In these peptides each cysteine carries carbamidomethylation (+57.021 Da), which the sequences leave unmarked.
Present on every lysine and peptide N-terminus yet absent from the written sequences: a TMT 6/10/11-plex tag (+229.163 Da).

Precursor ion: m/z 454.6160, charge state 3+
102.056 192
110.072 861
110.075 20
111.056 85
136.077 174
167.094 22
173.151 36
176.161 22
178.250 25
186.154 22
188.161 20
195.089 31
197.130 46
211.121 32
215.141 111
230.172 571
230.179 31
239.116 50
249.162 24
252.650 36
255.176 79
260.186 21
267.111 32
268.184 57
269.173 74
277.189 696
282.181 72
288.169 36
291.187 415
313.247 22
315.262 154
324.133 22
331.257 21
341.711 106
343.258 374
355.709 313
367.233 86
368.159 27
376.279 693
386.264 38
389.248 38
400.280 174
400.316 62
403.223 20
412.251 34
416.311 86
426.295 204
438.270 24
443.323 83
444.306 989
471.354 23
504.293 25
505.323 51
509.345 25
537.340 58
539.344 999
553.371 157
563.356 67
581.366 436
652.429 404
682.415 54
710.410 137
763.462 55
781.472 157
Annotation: y(1) 376.279; y(2) 539.344; y(3) 652.429; y(4) 781.472; b(1) 343.258; b(2) 444.306; b(3) 581.366; b(3)++ 291.187; b(4) 710.410; b(4)++ 355.709; b(5)++ 412.251; y(4)-H2O 763.462; b(2)-H2O 426.295; b(3)-H2O 563.356; b(3)-H2O++ 282.181; a(1) 315.262; a(2) 416.311; a(3) 553.371; a(4) 682.415; internal TH-CO 211.121; internal TH 239.116; internal HE 267.111; internal THE 368.159; immonium E 102.056; immonium H 110.072; immonium Y 136.077; tag ion 230.172
Candidate peptides: {"ITHELYK": "high"}
Modifications: only the fixed ones
Theoretical neutral mass: 1360.8120 Da
Precursor error: +10.4 ppm
Intensity explained: 77%
Bonds covered: 6 of 6
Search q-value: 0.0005
Source protein: Methyltransferase type 11 (Dhaf_1914, B8FR39)
Location: 6-12
Neutral mass: 1360.826 Da

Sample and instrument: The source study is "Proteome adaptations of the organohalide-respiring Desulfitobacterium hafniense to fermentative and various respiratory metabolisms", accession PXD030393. Material from Desulfitobacterium hafniense DCB-2 was analysed. Conditions of this sample: strain: DCB-2; material: cells; extract: OFF-Gel peptide fraction; fraction: 09. Peptides were produced with trypsin as the protease. The peptide ions were fragmented by HCD; the mass spectrometer was Orbitrap Fusion Lumos.